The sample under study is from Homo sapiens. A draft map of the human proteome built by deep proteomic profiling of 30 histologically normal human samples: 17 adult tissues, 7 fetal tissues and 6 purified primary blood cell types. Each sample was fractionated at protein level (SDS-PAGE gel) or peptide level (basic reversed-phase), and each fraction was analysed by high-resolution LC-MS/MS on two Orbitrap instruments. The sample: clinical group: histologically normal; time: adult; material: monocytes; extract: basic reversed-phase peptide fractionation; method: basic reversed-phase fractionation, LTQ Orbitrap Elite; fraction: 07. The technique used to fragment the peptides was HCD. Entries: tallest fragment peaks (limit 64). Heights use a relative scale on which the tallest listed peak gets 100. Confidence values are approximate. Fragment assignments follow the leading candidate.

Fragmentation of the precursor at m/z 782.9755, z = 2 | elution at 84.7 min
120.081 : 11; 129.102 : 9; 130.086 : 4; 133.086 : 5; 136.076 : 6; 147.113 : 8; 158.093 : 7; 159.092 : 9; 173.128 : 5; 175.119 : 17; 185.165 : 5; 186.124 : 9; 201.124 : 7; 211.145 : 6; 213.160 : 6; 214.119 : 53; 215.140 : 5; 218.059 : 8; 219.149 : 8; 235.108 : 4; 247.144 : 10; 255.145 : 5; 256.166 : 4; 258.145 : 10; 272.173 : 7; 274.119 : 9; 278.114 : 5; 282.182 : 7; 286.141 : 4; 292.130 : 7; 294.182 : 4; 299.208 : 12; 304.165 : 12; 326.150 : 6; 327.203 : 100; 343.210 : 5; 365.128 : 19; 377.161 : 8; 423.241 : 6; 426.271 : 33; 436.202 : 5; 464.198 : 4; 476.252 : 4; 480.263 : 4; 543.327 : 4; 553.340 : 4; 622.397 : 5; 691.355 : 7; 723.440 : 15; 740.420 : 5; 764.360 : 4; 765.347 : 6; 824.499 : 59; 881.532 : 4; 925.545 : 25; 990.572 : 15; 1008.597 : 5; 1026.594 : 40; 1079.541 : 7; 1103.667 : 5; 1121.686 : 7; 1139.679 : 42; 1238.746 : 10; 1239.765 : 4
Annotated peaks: 175.119 y1; 272.173 y2; 343.210 y3; 543.327 y5; 824.499 y8; 925.545 y9; 1026.594 y10; 1139.679 y11; 1238.746 y12; 214.119 b2; 327.203 b3; 426.271 b4; 158.093 y1-NH3; 255.145 y2-NH3; 622.397 b6-H2O; 723.440 b7-H2O; 186.124 a2; 299.208 a3; 173.128 internal SL-CO; 185.165 internal LV-CO; 201.124 internal SL; 211.145 internal PL; 213.160 internal LV; 215.140 internal LT; 282.182 internal PLA
Assignment: [Carbamyl]-GLLVLTTPLASLAPR (99%)
PTMs: carbamylation on the N-terminus | Elemental formula: C71H125N19O20 | Calculated mass: 1563.9348 Da | Matched intensity: 65% | Stretches of unproven order: G1-L2, P8-A10, S11-L12